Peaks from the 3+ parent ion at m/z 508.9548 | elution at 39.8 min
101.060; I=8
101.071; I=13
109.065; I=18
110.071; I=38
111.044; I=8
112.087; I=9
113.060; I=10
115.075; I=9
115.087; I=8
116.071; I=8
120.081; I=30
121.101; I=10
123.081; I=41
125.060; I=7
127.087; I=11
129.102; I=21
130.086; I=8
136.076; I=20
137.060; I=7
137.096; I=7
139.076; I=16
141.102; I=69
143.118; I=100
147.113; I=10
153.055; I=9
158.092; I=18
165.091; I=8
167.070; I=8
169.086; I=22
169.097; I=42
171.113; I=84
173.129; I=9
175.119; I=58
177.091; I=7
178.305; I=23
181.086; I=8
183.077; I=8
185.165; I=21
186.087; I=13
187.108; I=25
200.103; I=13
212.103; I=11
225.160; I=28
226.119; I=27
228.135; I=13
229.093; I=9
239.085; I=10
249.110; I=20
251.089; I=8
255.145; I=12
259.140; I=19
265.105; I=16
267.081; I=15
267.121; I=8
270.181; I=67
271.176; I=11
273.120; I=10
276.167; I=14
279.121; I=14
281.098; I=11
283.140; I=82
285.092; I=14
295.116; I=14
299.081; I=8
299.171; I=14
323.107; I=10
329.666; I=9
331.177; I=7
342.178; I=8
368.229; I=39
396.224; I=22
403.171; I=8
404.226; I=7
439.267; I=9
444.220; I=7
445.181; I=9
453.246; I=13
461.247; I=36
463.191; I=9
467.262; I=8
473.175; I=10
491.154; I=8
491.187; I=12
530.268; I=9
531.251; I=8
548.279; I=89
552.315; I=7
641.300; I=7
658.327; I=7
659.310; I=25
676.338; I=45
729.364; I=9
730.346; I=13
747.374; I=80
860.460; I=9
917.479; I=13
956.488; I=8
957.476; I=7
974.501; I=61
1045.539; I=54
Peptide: GLVIPAGGIAQSGQTR - 0.99
Mods: none
Formula: C65H113N21O21
Precursor error: +0.4 ppm
Share of listed intensity explained: 60%
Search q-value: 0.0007
Protein: Uncharacterized protein (O3P69_006805, A0AAW0U1C5)
Location: 198-213
Order taken from the database: G1-L2, I4-P5
Interpreted peaks: 175.119 y1 | 276.167 y2 | 404.226 y3 | 461.247 y4 | 548.279 y5 | 676.338 y6 | 747.374 y7 | 860.460 y8 | 917.479 y9 | 974.501 y10 | 1045.539 y11 | 171.113 b2 | 270.181 b3 | 158.092 y1-17 | 259.140 y2-17 | 444.220 y4-17 | 530.268 y5-18 | 531.251 y5-17 | 658.327 y6-18 | 659.310 y6-17 | 329.666 y6-18^2 | 729.364 y7-18 | 730.346 y7-17 | 956.488 y10-18 | 957.476 y10-17 | 143.118 a2 | 141.102 internal-PA-28 | 169.097 internal-PA | 186.087 internal-GQ | 200.103 internal-AQ | 226.119 internal-PAG | 228.135 internal-GGI | 273.120 internal-QSG | 283.140 internal-PAGG | 299.171 internal-AGGI | 396.224 internal-PAGGI | 467.262 internal-PAGGIA | 101.071 imm(Q) | 112.087 imm(R-17)

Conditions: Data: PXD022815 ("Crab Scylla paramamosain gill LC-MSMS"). Sample: Scylla paramamosain. The digest was prepared with trypsin. Fragmentation was carried out by HCD, with Orbitrap Fusion Lumos as the instrument.